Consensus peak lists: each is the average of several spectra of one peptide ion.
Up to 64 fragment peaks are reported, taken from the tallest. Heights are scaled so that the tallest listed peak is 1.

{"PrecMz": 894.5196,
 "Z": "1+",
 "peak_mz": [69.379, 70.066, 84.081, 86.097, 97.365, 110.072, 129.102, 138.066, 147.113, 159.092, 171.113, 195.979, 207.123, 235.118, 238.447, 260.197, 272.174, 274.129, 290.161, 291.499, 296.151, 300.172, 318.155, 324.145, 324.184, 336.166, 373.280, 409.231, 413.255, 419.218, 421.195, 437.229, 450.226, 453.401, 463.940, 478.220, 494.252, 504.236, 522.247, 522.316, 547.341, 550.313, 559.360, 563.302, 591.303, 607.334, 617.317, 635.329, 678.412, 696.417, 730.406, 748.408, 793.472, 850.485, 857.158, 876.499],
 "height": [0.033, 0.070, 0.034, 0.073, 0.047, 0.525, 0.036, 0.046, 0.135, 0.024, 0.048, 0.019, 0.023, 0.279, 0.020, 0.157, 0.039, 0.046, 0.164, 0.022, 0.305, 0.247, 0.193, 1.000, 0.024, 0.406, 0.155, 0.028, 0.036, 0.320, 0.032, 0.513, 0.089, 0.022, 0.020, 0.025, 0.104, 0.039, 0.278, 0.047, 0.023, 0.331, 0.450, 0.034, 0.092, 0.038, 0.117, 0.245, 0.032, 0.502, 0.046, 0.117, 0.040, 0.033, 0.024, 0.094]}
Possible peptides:
  TPHWLIK, confident, 99%
Theoretical neutral mass: 893.5123 Da
Intensity explained: 81%
Species: Escherichia coli
Matched peaks: imm. P = 70.066, imm. K-NH3 = 84.081, imm. L/I = 86.097, imm. H = 110.072, y1-H2O = 129.102, y1 = 147.113, imm. W = 159.092, a2 = 171.113, internal PH-CO = 207.123, internal PH = 235.118, y2 = 260.197, internal WL-CO = 272.174, internal HW-CO = 296.151, internal WL = 300.172, internal HW = 324.145, b3 = 336.166, y3 = 373.280, internal WLI = 413.255, internal PHW = 421.195, internal HWL = 437.229, a4 = 494.252, b4-H2O = 504.236, b4 = 522.247, internal HWLI = 550.313, y4 = 559.360, a5 = 607.334, b5-H2O = 617.317, b5 = 635.329, y5 = 696.417, b6-H2O = 730.406, b6 = 748.408, y6 = 793.472

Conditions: The sample derives from Escherichia coli. Fragmentation: HCD.